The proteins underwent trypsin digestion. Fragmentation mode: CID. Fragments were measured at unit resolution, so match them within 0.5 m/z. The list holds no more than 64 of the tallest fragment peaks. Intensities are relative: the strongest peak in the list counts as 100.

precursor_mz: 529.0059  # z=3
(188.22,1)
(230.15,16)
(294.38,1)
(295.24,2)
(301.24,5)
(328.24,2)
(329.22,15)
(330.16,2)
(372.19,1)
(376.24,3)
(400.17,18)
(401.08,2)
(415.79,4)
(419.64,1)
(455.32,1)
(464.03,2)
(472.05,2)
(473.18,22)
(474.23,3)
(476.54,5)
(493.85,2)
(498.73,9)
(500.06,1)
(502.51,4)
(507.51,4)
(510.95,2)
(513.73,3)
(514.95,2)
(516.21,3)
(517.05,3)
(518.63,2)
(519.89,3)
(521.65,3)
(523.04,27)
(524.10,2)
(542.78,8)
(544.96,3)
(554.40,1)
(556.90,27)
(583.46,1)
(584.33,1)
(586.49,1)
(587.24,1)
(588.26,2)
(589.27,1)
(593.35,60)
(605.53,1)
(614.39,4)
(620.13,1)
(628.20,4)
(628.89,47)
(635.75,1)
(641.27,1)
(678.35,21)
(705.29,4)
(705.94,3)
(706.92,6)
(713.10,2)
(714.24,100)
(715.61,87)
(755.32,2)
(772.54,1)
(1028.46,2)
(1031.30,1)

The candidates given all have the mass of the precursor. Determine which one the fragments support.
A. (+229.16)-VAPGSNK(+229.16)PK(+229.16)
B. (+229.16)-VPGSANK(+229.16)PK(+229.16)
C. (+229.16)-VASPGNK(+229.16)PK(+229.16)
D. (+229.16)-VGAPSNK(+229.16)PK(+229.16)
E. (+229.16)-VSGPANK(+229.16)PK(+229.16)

Candidate A: (+229.16)-VAPGSNK(+229.16)PK(+229.16). Matched b and y fragment ions: 16 for A, 10 for B, 13 for C, 13 for D and 10 for E.

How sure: secure
Peak annotations:
  376.24 y1
  473.18 y2
  415.79 y3²⁺
  516.21 y5²⁺
  544.96 y6²⁺
  593.35 y7²⁺
  628.89 y8²⁺
  329.22 b1
  400.17 b2
  556.90 b7²⁺
  301.24 a1
  523.04 parent-H2O³⁺
  401.08 b2 M+1
  474.23 y2 M+1